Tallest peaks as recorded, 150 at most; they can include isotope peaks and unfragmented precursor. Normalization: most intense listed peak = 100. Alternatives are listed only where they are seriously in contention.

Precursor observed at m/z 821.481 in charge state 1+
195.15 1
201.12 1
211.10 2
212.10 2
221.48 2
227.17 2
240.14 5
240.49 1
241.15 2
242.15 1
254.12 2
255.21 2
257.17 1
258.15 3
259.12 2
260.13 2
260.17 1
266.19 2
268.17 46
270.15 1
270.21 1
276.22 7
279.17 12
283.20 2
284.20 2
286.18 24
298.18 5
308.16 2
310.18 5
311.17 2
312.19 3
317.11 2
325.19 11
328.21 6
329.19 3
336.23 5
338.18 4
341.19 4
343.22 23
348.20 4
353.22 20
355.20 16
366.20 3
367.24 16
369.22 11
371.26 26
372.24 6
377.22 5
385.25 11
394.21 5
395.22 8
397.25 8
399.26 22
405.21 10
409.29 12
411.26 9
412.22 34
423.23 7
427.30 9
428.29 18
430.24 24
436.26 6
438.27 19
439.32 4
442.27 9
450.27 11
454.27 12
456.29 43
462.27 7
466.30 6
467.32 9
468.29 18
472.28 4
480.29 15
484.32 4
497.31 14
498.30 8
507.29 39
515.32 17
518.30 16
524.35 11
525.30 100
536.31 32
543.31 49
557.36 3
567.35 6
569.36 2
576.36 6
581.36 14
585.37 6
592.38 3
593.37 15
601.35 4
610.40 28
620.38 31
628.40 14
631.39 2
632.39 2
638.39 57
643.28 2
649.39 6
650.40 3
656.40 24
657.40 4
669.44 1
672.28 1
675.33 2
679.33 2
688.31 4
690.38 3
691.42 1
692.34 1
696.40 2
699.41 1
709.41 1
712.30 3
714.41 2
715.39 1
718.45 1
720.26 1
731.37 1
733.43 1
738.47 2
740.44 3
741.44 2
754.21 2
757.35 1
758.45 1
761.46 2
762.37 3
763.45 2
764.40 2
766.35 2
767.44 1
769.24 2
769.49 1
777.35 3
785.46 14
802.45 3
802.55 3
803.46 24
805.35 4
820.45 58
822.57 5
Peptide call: ATLLGSLF
Probability: 0.99
Modified residues: none
Molecular formula: C39H64N8O11
Theoretical neutral mass: 820.4695 Da
Share of listed intensity explained: 41%
Backbone bonds with an ion: 6 of 7
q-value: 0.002
Observed mass: 820.474 Da
Stretches of unproven order: A1-T2
Annotated peaks: 240.14 = internal-LGS-H2O, 258.15 = internal-LGS, 279.17 = y(2), 284.20 = internal-LLG, 286.18 = b(3), 348.20 = y(3)-H2O, 366.20 = y(3), 371.26 = a(4), 399.26 = b(4), 405.21 = y(4)-H2O, 423.23 = y(4), 428.29 = a(5), 438.27 = b(5)-H2O, 456.29 = b(5), 515.32 = a(6), 518.30 = y(5)-H2O, 525.30 = b(6)-H2O, 536.31 = y(5), 543.31 = b(6), 628.40 = a(7), 631.39 = y(6)-H2O, 632.39 = y(6)-H2O isotope, 638.39 = b(7)-H2O, 649.39 = y(6), 650.40 = y(6) isotope, 656.40 = b(7), 657.40 = b(7) isotope, 803.46 = precursor-H2O

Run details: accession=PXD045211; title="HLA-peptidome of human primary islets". Derived from Homo sapiens. Recorded for this sample: material: pancreatic islets; clinical group: non-diabetic donor; treatment: none (untreated); extract: HLA class I-bound peptides (W6/32 immunoprecipitation). The experiment did not involve protease digestion of the sample. Which instrument? timsTOF SCP.